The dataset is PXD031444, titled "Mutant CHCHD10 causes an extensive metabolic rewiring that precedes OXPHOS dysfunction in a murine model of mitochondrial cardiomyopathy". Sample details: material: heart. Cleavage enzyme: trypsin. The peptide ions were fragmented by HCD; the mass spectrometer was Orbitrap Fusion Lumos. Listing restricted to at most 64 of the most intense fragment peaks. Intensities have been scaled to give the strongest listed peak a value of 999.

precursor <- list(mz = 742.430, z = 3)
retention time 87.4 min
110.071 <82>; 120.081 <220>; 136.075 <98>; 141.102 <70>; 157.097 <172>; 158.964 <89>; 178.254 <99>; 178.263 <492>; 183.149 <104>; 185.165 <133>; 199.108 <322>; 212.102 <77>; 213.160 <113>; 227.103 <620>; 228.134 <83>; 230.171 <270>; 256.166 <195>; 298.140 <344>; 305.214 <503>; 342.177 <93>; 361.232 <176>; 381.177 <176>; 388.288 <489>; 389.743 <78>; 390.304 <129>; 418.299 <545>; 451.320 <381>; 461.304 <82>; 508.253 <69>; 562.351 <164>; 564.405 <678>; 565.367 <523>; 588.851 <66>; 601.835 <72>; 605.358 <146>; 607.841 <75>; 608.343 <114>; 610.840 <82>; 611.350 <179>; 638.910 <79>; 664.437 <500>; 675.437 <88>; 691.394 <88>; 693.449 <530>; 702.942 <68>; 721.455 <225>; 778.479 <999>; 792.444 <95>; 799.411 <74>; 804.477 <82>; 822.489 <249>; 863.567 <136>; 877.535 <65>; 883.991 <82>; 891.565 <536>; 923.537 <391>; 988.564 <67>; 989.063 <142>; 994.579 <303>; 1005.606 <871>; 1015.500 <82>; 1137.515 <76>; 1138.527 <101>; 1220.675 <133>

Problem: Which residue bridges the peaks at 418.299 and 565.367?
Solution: The residue mass of phenylalanine (F) is 147.068, which matches the gap of 147.068.

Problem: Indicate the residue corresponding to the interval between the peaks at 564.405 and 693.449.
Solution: A residue mass of 129.043, that of glutamate (E), matches the observed gap of 129.044.

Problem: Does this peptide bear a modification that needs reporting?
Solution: Yes, record a TMTpro tag on the N-terminus and a TMTpro tag on K14.

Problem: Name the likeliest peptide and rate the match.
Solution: (tmtpro)-IFVGGLNPEATEEK(tmtpro)I
Estimated probability: 0.99

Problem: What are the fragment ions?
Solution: y(2) at 564.405; y(3) at 693.449; y(4) at 822.489; y(5) at 923.537; y(6) at 994.579; y(8) at 1220.675; y(8)^2 at 610.840; b(1) at 418.299; b(2) at 565.367; b(3) at 664.437; b(4) at 721.455; b(5) at 778.479; b(6) at 891.565; b(7) at 1005.606; y(3)-H2O at 675.437; y(4)-H2O at 804.477; y(8)-H2O^2 at 601.835; a(1) at 390.304; a(6) at 863.567; VG internal at 157.097; PE-CO internal at 199.108; NP internal at 212.102; PE internal at 227.103; LN internal at 228.134; PEA internal at 298.140; GGLN internal at 342.177; EK(tmtpro) internal at 562.351; EEK(tmtpro) internal at 691.394; TEEK(tmtpro) internal at 792.444; immonium F at 120.081; tag ion at 305.214

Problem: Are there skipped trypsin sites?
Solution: 1; cleavage was missed after K14.

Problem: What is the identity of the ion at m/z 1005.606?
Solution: Peak m/z 1005.606 -> b(7): the first 7 residues (IFVGGLN), charge 1+.

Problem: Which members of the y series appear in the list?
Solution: y2, y3, y4, y5, y6 and y8.